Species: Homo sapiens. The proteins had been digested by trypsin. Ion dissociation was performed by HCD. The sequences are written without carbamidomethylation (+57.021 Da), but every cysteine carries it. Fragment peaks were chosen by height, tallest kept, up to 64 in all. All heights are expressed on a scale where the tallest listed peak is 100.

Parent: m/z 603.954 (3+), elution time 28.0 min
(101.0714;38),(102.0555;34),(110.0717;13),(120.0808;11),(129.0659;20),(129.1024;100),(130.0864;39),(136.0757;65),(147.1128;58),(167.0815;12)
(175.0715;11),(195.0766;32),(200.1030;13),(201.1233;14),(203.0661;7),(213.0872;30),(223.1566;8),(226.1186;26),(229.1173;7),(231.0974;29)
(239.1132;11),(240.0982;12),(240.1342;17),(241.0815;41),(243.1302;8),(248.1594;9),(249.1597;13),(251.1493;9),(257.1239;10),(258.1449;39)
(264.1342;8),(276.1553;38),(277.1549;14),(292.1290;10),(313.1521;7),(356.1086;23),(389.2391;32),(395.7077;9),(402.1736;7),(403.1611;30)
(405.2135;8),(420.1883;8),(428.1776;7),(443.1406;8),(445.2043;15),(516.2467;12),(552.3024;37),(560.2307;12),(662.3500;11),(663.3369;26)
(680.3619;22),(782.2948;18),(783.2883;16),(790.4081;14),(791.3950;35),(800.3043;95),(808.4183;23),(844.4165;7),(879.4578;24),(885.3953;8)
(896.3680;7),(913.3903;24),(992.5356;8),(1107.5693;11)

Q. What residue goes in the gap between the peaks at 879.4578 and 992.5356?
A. The residue mass of leucine or isoleucine (L/I) is 113.0841, which matches the gap of 113.0778.

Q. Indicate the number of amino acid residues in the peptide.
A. A total of 15 residues.

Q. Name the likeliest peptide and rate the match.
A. EEDSNKDLAQQYLEK
Assignment confidence: near certain

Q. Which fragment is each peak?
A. 147.1128 y1; 276.1553 y2; 389.2391 y3; 552.3024 y4; 680.3619 y5; 808.4183 y6; 879.4578 y7; 992.5356 y8; 1107.5693 y9; 129.1024 y1-H2O; 130.0864 y1-NH3; 258.1449 y2-H2O; 662.3500 y5-H2O; 663.3369 y5-NH3; 790.4081 y6-H2O; 791.3950 y6-NH3; 395.7077 y6-H2O²⁺; 241.0815 b2-H2O; 356.1086 b3-H2O; 443.1406 b4-H2O; 800.3043 b7-H2O; 913.3903 b8-H2O; 102.0555 a1; 231.0974 a2; 175.0715 int(DS-CO); 200.1030 int(AQ); 201.1233 int(DL-CO); 203.0661 int(DS); 229.1173 int(DL); 249.1597 int(YL-CO); 257.1239 int(QQ); 264.1342 int(QY-CO); 277.1549 int(YL); 292.1290 int(QY); 405.2135 int(QYL); 420.1883 int(QQY); 445.2043 int(DSNK); 101.0714 imm. Q; 136.0757 imm. Y

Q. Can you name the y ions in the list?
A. y1, y2, y3, y4, y5, y6, y7, y8 and y9.

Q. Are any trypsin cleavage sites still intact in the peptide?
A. 1, located after K6.

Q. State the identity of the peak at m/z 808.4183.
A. What appears at m/z 808.4183 is y6, namely the last 6 residues (QQYLEK), charge 1+.

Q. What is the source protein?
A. Stromelysin-2 (MMP10, P09238), residues 26 to 40.